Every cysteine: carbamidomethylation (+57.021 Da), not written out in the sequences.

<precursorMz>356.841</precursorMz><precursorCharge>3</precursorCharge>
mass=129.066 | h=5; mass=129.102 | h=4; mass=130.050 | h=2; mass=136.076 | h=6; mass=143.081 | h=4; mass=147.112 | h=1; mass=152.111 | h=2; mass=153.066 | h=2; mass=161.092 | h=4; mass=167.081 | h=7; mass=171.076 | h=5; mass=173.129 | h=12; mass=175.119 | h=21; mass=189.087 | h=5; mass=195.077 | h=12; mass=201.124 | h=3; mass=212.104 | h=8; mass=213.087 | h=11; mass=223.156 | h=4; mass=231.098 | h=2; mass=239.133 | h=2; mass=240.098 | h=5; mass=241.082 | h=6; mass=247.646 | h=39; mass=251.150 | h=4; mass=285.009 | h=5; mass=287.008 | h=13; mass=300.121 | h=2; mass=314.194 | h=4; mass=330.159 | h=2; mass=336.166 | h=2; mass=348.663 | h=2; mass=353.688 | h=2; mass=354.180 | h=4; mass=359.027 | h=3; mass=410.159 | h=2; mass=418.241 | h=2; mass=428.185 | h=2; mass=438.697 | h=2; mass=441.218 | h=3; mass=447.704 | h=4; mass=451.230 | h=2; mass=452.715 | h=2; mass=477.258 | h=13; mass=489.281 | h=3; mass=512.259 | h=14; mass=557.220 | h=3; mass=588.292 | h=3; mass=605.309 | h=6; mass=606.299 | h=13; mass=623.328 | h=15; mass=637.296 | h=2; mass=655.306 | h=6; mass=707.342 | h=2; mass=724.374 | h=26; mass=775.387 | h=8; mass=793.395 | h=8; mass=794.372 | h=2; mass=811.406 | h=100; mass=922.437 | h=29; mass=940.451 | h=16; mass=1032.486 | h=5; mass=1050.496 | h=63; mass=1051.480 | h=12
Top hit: QESTEYRR
ID confidence: almost certain, 99%
PTMs: none
Bond coverage: 6 of 7
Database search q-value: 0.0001
Source protein: Vimentin (VIM, P08670)
Organism: Homo sapiens
Neutral mass: 1067.501 Da
Fragment matches:
mass=129.066 | h=5 | annotation=?; mass=129.102 | h=4 | annotation=?; mass=130.050 | h=2 | annotation=?; mass=136.076 | h=6 | annotation=imm(Y); mass=143.081 | h=4 | annotation=?; mass=147.112 | h=1 | annotation=?; mass=152.111 | h=2 | annotation=?; mass=153.066 | h=2 | annotation=?; mass=161.092 | h=4 | annotation=int ST-CO; mass=167.081 | h=7 | annotation=?; mass=171.076 | h=5 | annotation=int ST-H2O; mass=173.129 | h=12 | annotation=?; mass=175.119 | h=21 | annotation=y1; mass=189.087 | h=5 | annotation=int ST; mass=195.077 | h=12 | annotation=?; mass=201.124 | h=3 | annotation=?; mass=212.104 | h=8 | annotation=?; mass=213.087 | h=11 | annotation=int TE-H2O; mass=223.156 | h=4 | annotation=?; mass=231.098 | h=2 | annotation=int TE; mass=239.133 | h=2 | annotation=y3-NH3^2+; mass=240.098 | h=5 | annotation=b2-H2O; mass=241.082 | h=6 | annotation=b2-NH3; mass=247.646 | h=39 | annotation=y3^2+; mass=251.150 | h=4 | annotation=?; mass=285.009 | h=5 | annotation=?; mass=287.008 | h=13 | annotation=?; mass=300.121 | h=2 | annotation=?; mass=314.194 | h=4 | annotation=y2-NH3; mass=330.159 | h=2 | annotation=?; mass=336.166 | h=2 | annotation=?; mass=348.663 | h=2 | annotation=?; mass=353.688 | h=2 | annotation=y5-H2O^2+; mass=354.180 | h=4 | annotation=y5-NH3^2+; mass=359.027 | h=3 | annotation=?; mass=410.159 | h=2 | annotation=?; mass=418.241 | h=2 | annotation=?; mass=428.185 | h=2 | annotation=?; mass=438.697 | h=2 | annotation=b7-H2O^2+; mass=441.218 | h=3 | annotation=?; mass=447.704 | h=4 | annotation=b7^2+; mass=451.230 | h=2 | annotation=?; mass=452.715 | h=2 | annotation=?; mass=477.258 | h=13 | annotation=y3-NH3; mass=489.281 | h=3 | annotation=?; mass=512.259 | h=14 | annotation=?; mass=557.220 | h=3 | annotation=b5-H2O; mass=588.292 | h=3 | annotation=?; mass=605.309 | h=6 | annotation=?; mass=606.299 | h=13 | annotation=y4-NH3; mass=623.328 | h=15 | annotation=y4; mass=637.296 | h=2 | annotation=?; mass=655.306 | h=6 | annotation=?; mass=707.342 | h=2 | annotation=y5-NH3; mass=724.374 | h=26 | annotation=y5; mass=775.387 | h=8 | annotation=?; mass=793.395 | h=8 | annotation=y6-H2O; mass=794.372 | h=2 | annotation=y6-NH3; mass=811.406 | h=100 | annotation=y6; mass=922.437 | h=29 | annotation=y7-H2O; mass=940.451 | h=16 | annotation=y7; mass=1032.486 | h=5 | annotation=?; mass=1050.496 | h=63 | annotation=?; mass=1051.480 | h=12 | annotation=?

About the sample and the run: Taxon: Homo sapiens. The proteins underwent trypsin digestion.